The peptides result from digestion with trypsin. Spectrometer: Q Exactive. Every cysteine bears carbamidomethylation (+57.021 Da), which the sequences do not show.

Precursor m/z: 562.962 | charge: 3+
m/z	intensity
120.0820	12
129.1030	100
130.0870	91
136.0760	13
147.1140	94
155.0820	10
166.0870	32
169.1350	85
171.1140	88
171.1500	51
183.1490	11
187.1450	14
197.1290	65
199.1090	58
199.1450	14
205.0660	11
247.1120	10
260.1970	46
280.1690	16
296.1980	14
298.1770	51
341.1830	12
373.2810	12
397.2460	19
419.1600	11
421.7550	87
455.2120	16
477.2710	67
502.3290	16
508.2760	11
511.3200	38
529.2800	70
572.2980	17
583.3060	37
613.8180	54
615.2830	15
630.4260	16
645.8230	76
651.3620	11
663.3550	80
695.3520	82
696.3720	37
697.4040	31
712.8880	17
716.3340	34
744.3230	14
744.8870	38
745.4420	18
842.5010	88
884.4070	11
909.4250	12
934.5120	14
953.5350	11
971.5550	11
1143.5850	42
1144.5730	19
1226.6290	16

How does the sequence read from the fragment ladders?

For the precursor at m/z 562.962 in charge state 3+, the neutral mass is 1685.864 Da.

y series (read from the C-terminus; start 19.018, water plus a proton):
y1 147.1140: +128.0962 = K
y2 260.1970: +113.0830 = L/I
y3 373.2810: +113.0840 = L/I
y4 502.3290: +129.0480 = E
y5 630.4260: +128.0970 = K
y6 745.4420: +115.0160 = D
y7 842.5010: +97.0590 = P
y8 971.5550: +129.0540 = E
y10 1143.5850: +172.0300 = a gap, perhaps D + G
From the last y ion to the intact peptide (MH+): 543.29 = a stretch of undetermined residues

From the N-terminus, the b series, with one proton (1.007) as its origin:
b2 199.1090: +198.1017 = a gap, perhaps P + T
b3 298.1770: +99.0680 = V
b4 397.2460: +99.0690 = V
b? 716.3340: +319.0880 = a stretch of undetermined residues

Across the two ladders, b 397.2460 to the complement of y 1143.5850: 147.05 = M(+15.99)

That gives <198.1017>VVM[Oxidation]<172.0300>EPDKELLK; these steps do not settle the rest. Each L may be isoleucine.

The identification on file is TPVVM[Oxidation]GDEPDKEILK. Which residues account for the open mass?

- TP: calculated 198.100, observed 198.1017
- GD: calculated 172.048, observed 172.0300
The peptide's calculated mass is 1685.855 Da.

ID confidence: 99%
Peak annotations: 129.1030 -> y1-H2O, 130.0870 -> y1-NH3, 147.1140 -> y1, 169.1350 -> int(PV-CO), 171.1140 -> a2, 171.1500 -> int(VV-CO), 187.1450 -> y3 2+, 197.1290 -> int(PV), 199.1090 -> b2, 199.1450 -> int(VV), 205.0660 -> int(M[Oxidation]G), 247.1120 -> int(VM[Oxidation]), 260.1970 -> y2, 280.1690 -> b3-H2O, 296.1980 -> int(PVV), 298.1770 -> b3, 341.1830 -> int(PDK), 373.2810 -> y3, 397.2460 -> b4, 419.1600 -> int(VM[Oxidation]GD), 421.7550 -> y7 2+, 477.2710 -> y8-H2O 2+, 502.3290 -> y4, 529.2800 -> y14 3+, 572.2980 -> y10 2+, 613.8180 -> y11-CH4SO 2+, 615.2830 -> int(PVVM[Oxidation]GD), 630.4260 -> y5, 645.8230 -> y11 2+, 663.3550 -> y12-CH4SO 2+, 695.3520 -> y12 2+, 712.8880 -> y13-CH4SO 2+, 716.3340 -> b7, 744.8870 -> y13 2+, 745.4420 -> y6, 842.5010 -> y7, 953.5350 -> y8-H2O, 971.5550 -> y8, 1143.5850 -> y10, 1226.6290 -> y11-CH4SO